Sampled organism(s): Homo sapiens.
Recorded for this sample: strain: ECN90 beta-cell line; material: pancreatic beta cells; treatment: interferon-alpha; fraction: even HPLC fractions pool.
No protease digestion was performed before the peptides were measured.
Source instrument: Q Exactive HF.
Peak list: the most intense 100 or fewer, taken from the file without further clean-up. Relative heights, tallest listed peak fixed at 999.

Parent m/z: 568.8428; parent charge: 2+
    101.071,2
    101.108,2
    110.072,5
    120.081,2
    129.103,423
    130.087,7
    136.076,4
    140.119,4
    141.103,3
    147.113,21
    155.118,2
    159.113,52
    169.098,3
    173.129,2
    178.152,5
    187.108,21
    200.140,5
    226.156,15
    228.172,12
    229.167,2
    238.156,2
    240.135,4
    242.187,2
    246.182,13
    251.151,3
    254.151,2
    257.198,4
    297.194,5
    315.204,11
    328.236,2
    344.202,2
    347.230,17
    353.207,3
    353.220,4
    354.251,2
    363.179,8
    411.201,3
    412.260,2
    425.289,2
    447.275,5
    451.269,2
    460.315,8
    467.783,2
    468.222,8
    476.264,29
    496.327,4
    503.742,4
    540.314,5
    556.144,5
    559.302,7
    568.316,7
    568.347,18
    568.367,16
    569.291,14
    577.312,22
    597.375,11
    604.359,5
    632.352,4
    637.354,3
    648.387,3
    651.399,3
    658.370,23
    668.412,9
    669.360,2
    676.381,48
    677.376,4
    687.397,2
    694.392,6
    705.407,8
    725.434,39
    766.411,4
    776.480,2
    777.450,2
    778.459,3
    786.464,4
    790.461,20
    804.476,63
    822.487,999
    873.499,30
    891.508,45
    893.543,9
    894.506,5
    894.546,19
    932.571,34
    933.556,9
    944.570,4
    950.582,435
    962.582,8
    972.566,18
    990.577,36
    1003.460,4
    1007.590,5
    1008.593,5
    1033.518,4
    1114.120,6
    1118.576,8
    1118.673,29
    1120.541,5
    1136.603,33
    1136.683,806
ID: SVKPGAHLTVK
Confidence: 99%
Modifications: none; Formula: C51H89N15O14; Calculated monoisotopic mass: 1135.6713 Da; Matched intensity: 89%; Backbone bonds with an ion: 9 of 10; Residues the ladder does not order: S1-V2
Ions assigned:
m/z 822.487: y8
m/z 1136.683: prec
m/z 950.582: y9
m/z 129.103: y1-H2O
m/z 804.476: y8-H2O
m/z 159.113: a2
m/z 891.508: b9
m/z 725.434: y7
m/z 990.577: b10
m/z 932.571: y9-H2O
m/z 873.499: b9-H2O
m/z 476.264: int. PGAHL
m/z 577.312: int. PGAHLT
m/z 187.108: b2
m/z 147.113: y1
m/z 790.461: b8
m/z 972.566: b10-H2O
m/z 347.230: y3
m/z 226.156: int. KP
m/z 246.182: y2
m/z 228.172: y2-H2O
m/z 597.375: y5
m/z 315.204: b3
m/z 933.556: y9-NH3
m/z 668.412: y6
m/z 460.315: y4
m/z 962.582: a10
m/z 363.179: int. PGAH
m/z 130.087: y1-NH3
m/z 540.314: b6
m/z 110.072: imm H
m/z 297.194: b3-H2O
m/z 677.376: b7
m/z 251.151: int. HL
m/z 169.098: b2-H2O
m/z 412.260: b4
m/z 451.269: b5-H2O
m/z 101.108: imm K